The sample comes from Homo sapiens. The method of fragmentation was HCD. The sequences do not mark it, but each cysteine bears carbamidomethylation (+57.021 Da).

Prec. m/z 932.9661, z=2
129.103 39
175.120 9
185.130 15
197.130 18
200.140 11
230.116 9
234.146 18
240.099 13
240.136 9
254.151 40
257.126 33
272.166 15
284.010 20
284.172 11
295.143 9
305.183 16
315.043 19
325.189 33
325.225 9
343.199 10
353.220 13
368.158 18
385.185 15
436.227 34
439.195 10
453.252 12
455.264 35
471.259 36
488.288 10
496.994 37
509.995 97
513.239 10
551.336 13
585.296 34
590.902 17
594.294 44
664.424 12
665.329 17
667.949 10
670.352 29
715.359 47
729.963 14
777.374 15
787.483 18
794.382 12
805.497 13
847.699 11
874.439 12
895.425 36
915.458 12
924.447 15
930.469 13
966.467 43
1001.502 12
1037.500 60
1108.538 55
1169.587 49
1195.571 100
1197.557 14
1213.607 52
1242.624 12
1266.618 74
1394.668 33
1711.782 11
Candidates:
1. LTQQQASAAATEASAM[Oxidation]AKA (99%)
Monoisotopic mass: 1863.8996 Da | Error: +9.6 ppm | Backbone bonds with an ion: 12 of 18 | Observed mass: 1863.918 Da | Residues the ladder does not order: L1-Q3, S14-A15, M16-A19
Peak labels: 1195.571 (y_13); 1266.618 (y_14); 1037.500 (y_11); 1108.538 (y_12); 594.294 (y_6); 966.467 (y_10); 895.425 (y_9); 471.259 (b_4); 436.227 (y_4); 325.189 (b_3-H2O); 1394.668 (y_15); 257.126 (int(QQ)); 670.352 (b_6); 197.130 (b_2-H2O); 665.329 (y_7); 385.185 (int(QQQ)); 924.447 (prec-NH3^2+); 272.166 (y_3-NH3); 453.252 (b_4-H2O); 794.382 (y_8); 200.140 (y_2-H2O); 343.199 (b_3); 230.116 (int(TQ))